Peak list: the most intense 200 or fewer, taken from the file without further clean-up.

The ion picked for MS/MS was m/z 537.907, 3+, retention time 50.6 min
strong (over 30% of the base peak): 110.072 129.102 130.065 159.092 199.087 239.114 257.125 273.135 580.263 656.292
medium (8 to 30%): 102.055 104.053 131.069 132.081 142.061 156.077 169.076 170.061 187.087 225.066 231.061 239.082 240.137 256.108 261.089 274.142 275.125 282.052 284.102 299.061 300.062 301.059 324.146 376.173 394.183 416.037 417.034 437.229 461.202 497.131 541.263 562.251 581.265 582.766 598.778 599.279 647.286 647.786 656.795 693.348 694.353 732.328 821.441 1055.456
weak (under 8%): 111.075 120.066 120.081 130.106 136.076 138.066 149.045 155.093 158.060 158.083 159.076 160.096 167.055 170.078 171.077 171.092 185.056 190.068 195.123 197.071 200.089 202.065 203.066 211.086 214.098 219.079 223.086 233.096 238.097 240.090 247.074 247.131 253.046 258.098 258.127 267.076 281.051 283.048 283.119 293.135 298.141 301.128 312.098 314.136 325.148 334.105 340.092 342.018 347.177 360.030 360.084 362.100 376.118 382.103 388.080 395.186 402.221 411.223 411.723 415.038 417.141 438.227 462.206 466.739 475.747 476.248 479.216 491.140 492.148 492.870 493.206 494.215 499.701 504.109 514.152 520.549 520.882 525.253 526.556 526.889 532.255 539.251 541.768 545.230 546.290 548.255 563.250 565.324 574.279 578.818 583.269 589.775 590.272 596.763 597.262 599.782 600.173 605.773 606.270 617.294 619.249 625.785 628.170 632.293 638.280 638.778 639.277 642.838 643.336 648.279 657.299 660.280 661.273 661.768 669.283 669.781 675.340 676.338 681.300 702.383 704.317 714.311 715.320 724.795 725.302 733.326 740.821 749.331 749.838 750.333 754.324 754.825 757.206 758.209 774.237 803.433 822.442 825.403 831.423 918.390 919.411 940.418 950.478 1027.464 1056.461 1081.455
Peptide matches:
1. NWDDMEKIWHHT - near certain, 99%
PTMs: none | Share of listed intensity explained: 51% | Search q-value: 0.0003 | Measured neutral mass: 1610.699 Da
Peak annotations:
  110.072 immonium H
  257.125 y(2)
  273.135 a(2)
  159.092 immonium W
  239.114 y(2)-H2O
  656.292 y(10)++
  580.263 y(4)
  104.053 immonium M
  394.183 y(3)
  693.348 y(5)
  656.795 y(10)++ M+1
  275.125 int HH
  324.146 int WH
  599.279 y(9)++ M+1
  598.778 y(9)++
  284.102 b(2)-NH3
  437.229 int IWH
  581.265 y(4) M+1
  647.286 y(10)-H2O++
  461.202 int WHH
  647.786 y(10)-H2O++ M+1
  694.353 y(5) M+1
  231.061 int DD
  376.173 y(3)-H2O
  821.441 y(6)
  541.263 y(8)++
  562.251 y(4)-H2O
  102.055 y(1)-H2O
  261.089 int ME
  219.079 int DM-CO
  362.100 int DDM
  411.223 y(6)++
  301.128 b(2)
  491.140 int DDME
  589.775 y(9)-H2O++
  120.066 y(1)
  657.299 y(10)++ M+2
  466.739 y(7)-H2O++
  565.324 int KIWH
  160.096 immonium W M+1
  258.127 y(2) M+1
  675.340 y(5)-H2O
  395.186 y(3) M+1
  541.768 y(8)++ M+1
  283.119 b(2)-H2O
  247.074 int DM
  563.250 y(4)-H2O M+1
  950.478 y(7)
  822.442 y(6) M+1
  669.283 b(10)-H2O++
  669.781 b(10)-H2O++ M+1
  475.747 y(7)++
  111.075 immonium H M+1
  590.272 y(9)-H2O++ M+1
  532.255 y(8)-H2O++
  749.331 y(11)++
  774.237 b(6)-NH3
  676.338 y(5)-H2O M+1
  376.118 int DME
  749.838 y(11)++ M+1
  203.066 int DD-CO
  417.141 int WDD
  347.177 y(5)++
  492.148 int DDME M+1
  750.333 y(11)++ M+2
  402.221 y(6)-H2O++
  514.152 b(4)-NH3
  803.433 y(6)-H2O
  462.206 int WHH M+1
  476.248 y(7)++ M+1
  599.782 y(9)++ M+2
  325.148 int WH M+1
  247.131 int HH-CO
  233.096 int ME-CO
  740.821 y(11)-NH3++
  411.723 y(6)++ M+1

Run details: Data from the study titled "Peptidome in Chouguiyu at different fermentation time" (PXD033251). organism=Siniperca chuatsi. Fish homogenised in 0.01 M HCl, ethanol precipitation of protein, desalting, lyophilisation, Oasis HLB and MCX cleanup; Easy-nLC 1200 C18 90 min gradient, Q Exactive HF-X positive mode, m/z 350-1500, data-dependent top-20 MS/MS. Sample details: material: fermented fish (Chouguiyu); treatment: spontaneous fermentation; time: 8 days fermentation; extract: peptide extract (0.01 M HCl, ethanol deproteinised). The samples were not digested with a protease. Peptide fragmentation: HCD.